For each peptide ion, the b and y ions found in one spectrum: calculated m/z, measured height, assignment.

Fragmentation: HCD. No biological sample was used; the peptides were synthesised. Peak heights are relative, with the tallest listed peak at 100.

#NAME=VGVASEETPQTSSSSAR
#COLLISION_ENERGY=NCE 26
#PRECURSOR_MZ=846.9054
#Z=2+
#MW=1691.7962
m/z (Th)  Rel. Int.  annotation
157.097  1  b2
175.119  2  y1
246.156  1  y2
256.166  12  b3
327.203  9  b4
333.188  2  y3
414.235  4  b5
420.220  3  y4
460.725  2  y9^2+
507.252  7  y5
511.249  1  y10^2+
543.277  6  b6
594.284  8  y6
640.292  1  y12^2+
672.320  10  b7
683.808  2  y13^2+
695.332  8  y7
719.326  6  y14^2+
768.860  3  y15^2+
773.368  18  b8
797.371  3  y16^2+
823.390  3  y8
870.420  1  b9
920.443  100  y9
998.479  2  b10
1021.491  32  y10
1099.527  2  b11
1150.533  23  y11
1186.559  1  b12
1273.591  1  b13
1279.576  12  y12
1360.623  1  b14
1366.608  17  y13
1437.645  6  y14
1518.692  1  b16
$$$$

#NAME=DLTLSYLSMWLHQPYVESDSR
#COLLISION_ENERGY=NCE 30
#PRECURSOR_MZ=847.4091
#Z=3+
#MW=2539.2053
m/z (Th)  Rel. Int.  annotation
175.119  13  y1
229.118  43  b2
262.151  35  y2
330.166  47  b3
464.210  8  y4
530.282  9  b5
593.253  11  y5
609.281  6  y10^2+
692.321  8  y6
758.863  12  y12^2+
806.429  8  b7
824.383  14  y13^2+
867.899  49  y14^2+
924.441  31  y15^2+
924.953  31  b15^2+
952.437  86  y8
1005.973  43  y16^2+
1049.489  100  y17^2+
1080.496  27  y9
1106.031  42  y18^2+
1156.554  40  y19^2+
1217.555  30  y10
1330.639  11  y11
1516.718  7  y12
$$$$

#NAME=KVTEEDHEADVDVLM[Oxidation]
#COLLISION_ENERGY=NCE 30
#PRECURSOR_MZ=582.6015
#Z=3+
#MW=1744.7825
m/z (Th)  Rel. Int.  annotation
166.053  76  y1
228.171  2  b2
279.137  20  y2
329.218  1  b3
378.206  1  y3
420.198  1  b7^2+
458.261  1  b4
484.720  4  b8^2+
520.238  4  b9^2+
577.752  17  b10^2+
587.304  1  b5
627.286  8  b11^2+
684.799  100  b12^2+
702.330  2  b6
734.334  18  b13^2+
790.876  3  b14^2+
839.389  2  b7
968.432  2  b8
1039.469  1  b9
1154.496  1  b10
1253.564  1  b11
1368.591  3  b12
1467.660  1  b13
$$$$

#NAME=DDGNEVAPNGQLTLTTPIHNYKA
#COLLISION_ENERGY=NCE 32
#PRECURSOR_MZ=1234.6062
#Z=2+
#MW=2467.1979
m/z (Th)  Rel. Int.  annotation
218.150  16  y2
231.061  12  b2
288.083  10  b3
402.126  33  b4
495.256  19  y4
531.168  84  b5
630.237  31  b6
632.315  43  y5
701.274  19  b7
842.452  100  y7
884.473  32  y16^2+
919.992  29  y17^2+
943.500  30  y8
1044.547  35  y9
1157.631  20  y10
1258.679  24  y11
1371.763  21  y12
$$$$

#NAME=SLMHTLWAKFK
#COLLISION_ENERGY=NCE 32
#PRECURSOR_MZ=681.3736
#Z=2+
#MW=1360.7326
m/z (Th)  Rel. Int.  annotation
147.113  84  y1
201.123  78  b2
294.181  100  y2
422.276  31  y3
469.223  36  b4
493.313  32  y4
515.795  98  y8^2+
570.270  52  b5
581.315  87  y9^2+
608.321  21  b10^2+
679.393  49  y5
683.354  31  b6
792.477  32  y6
893.524  95  y7
940.471  48  b8
1030.583  71  y8
1161.624  30  y9
$$$$

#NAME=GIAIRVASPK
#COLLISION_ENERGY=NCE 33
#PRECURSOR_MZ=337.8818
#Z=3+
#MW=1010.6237
m/z (Th)  Rel. Int.  annotation
147.113  48  y1
171.113  25  b2
242.150  2  b3
244.166  100  y2
256.171  4  b5^2+
329.206  2  y6^2+
331.198  14  y3
341.224  46  b7^2+
385.748  14  y7^2+
402.235  3  y4
421.266  81  y8^2+
501.303  7  y5
511.335  46  b5
657.404  8  y6
770.488  3  y7
$$$$

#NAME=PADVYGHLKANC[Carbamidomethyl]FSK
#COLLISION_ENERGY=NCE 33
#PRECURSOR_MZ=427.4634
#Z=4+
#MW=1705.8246
m/z (Th)  Rel. Int.  annotation
147.113  47  y1
169.097  47  b2
234.145  53  y2
284.124  60  b3
368.859  28  y9^3+
370.672  10  b7^2+
381.213  27  y3
383.193  40  b4
427.713  56  y7^2+
442.220  9  y11^3+
475.243  10  y12^3+
484.255  20  y8^2+
491.261  12  b9^2+
526.780  17  b10^2+
541.244  20  y4
552.785  32  y9^2+
581.295  59  y10^2+
583.801  13  b11^2+
662.827  100  y11^2+
663.817  29  b12^2+
712.361  36  y12^2+
726.324  42  y6
769.875  45  y13^2+
854.419  34  y7
967.503  26  y8
$$$$

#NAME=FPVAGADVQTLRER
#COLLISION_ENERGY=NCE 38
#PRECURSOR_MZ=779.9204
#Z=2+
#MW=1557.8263
m/z (Th)  Rel. Int.  annotation
175.119  48  y1
245.128  94  b2
304.162  13  y2
344.197  23  b3
415.234  21  b4
451.264  70  y7^2+
460.263  3  y3
472.255  3  b5
508.778  5  y8^2+
543.293  4  b6
544.296  5  y9^2+
572.807  11  y10^2+
573.347  4  y4
608.326  25  y11^2+
628.343  4  b12^2+
657.860  20  y12^2+
658.320  14  b7
674.394  8  y5
706.386  100  y13^2+
802.453  6  y6
901.521  35  y7
1016.548  8  y8
1087.585  5  y9
1144.607  21  y10
1215.644  31  y11
1255.679  8  b12
1314.712  14  y12
1384.722  3  b13
$$$$

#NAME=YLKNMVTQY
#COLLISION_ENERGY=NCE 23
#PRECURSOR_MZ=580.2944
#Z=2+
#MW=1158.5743
m/z (Th)  Rel. Int.  annotation
182.081  47  y1
277.155  34  b2
310.140  39  y2
375.204  7  b6^2+
405.250  6  b3
411.187  51  y3
425.728  15  b7^2+
489.758  42  b8^2+
510.256  7  y4
519.293  4  b4
641.296  2  y5
650.333  26  b5
749.401  100  b6
755.339  5  y6
850.449  53  b7
883.434  80  y7
978.508  48  b8
996.518  13  y8
$$$$

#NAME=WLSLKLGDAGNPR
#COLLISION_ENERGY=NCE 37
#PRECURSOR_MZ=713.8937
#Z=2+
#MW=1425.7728
m/z (Th)  Rel. Int.  annotation
175.119  56  y1
272.172  73  y2
300.171  34  b2
387.203  25  b3
400.206  10  y8^2+
443.236  11  y4
464.254  20  y9^2+
514.273  88  y5
629.300  11  y6
686.322  87  y7
799.406  100  y8
927.501  51  y9
1040.585  10  y10
1127.617  55  y11
$$$$

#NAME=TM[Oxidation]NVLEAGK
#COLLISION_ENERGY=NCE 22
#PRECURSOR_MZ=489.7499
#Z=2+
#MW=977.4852
m/z (Th)  Rel. Int.  annotation
147.113  4  y1
204.134  13  y2
249.090  54  b2
275.171  23  y3
363.133  10  b3
365.708  1  y7^2+
404.214  18  y4
439.226  23  y8^2+
462.202  24  b4
517.298  48  y5
575.286  5  b5
616.366  15  y6
704.328  5  b6
730.409  100  y7
775.365  3  b7
832.387  1  b8
877.445  7  y8
$$$$